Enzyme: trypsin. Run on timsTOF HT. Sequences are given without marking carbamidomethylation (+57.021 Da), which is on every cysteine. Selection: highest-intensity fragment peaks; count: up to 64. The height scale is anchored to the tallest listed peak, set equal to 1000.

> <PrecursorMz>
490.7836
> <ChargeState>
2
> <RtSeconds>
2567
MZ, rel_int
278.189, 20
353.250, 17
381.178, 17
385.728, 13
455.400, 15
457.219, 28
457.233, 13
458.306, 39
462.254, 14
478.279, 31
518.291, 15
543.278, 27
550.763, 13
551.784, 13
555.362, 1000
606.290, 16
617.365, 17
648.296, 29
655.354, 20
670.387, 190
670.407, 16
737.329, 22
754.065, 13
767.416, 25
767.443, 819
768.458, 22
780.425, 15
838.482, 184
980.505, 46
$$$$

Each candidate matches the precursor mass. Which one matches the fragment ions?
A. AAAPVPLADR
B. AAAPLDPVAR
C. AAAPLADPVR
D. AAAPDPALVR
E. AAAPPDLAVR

Option D. Matches (b and y ions) = 3 for A, 3 for B, 3 for C, 6 for D and 4 for E.

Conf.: near certain, 99%
Peak assignments: 278.189 -> y5++; 381.178 -> internal APDP; 458.306 -> y4; 555.362 -> y5; 670.387 -> y6; 767.443 -> y7; 838.482 -> y8